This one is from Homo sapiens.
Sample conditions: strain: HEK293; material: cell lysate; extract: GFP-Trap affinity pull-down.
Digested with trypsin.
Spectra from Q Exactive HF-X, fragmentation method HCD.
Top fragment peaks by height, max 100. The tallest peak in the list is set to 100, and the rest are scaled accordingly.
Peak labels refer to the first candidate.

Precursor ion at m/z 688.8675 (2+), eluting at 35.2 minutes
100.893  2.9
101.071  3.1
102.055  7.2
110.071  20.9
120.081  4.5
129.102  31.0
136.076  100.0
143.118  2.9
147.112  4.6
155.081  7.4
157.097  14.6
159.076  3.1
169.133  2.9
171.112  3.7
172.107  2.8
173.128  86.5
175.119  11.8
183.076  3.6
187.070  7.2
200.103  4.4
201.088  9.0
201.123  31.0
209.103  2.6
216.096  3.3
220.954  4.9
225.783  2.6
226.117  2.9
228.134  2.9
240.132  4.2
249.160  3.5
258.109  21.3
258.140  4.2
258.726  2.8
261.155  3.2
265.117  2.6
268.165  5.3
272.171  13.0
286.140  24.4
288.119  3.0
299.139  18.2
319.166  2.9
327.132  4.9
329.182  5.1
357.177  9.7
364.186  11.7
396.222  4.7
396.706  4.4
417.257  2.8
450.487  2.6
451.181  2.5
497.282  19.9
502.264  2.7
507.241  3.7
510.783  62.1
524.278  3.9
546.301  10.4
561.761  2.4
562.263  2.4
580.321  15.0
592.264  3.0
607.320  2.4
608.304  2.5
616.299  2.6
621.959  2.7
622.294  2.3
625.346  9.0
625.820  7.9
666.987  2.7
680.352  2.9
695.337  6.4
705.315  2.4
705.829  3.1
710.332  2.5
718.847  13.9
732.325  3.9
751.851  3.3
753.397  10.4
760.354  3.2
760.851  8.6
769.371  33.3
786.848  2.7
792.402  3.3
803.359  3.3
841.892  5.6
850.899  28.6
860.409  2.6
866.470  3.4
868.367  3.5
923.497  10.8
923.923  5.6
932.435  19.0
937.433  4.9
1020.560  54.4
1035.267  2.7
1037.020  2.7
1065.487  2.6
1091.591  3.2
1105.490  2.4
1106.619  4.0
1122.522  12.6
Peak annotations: 175.12 = y1 +R | 272.17 = y2 +P | 497.28 = y4 +PQ | 625.35 = y5 +Q | 753.40 = y6 +Q | 923.50 = y8 +GL | 1020.56 = y9 +P | 510.78 = y9++ | 1091.59 = y10 +A | 546.30 = y10++ | 157.10 = b2 +VG | 286.14 = b3 +E | 357.18 = b4 +A | 502.26 = y9-NH3++ | 129.10 = a2 | 329.18 = a4 | 680.35 = prec-NH3++ | 226.12 = int(APG) | 258.11 = int(GEA) | 268.17 = int(PGL) | 396.22 = int(PGLQ) | 101.07 = immonium Q | 102.06 = immonium E
Possible identities:
#1 VGEAPGLQQPQPR [near certain]
Molecular formula: C59H97N19O19 | Calculated mass: 1375.7208 Da | Precursor error: -0.3 ppm | Bond coverage: 9 of 12 | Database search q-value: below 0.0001 | Protein: Tyrosine-protein kinase ABL2 (ABL2, P42684) | Position in protein: 8-20 | Precursor neutral mass: 1375.720 Da | Order not shown by the fragments: V1-G2, G6-L7, P10-Q11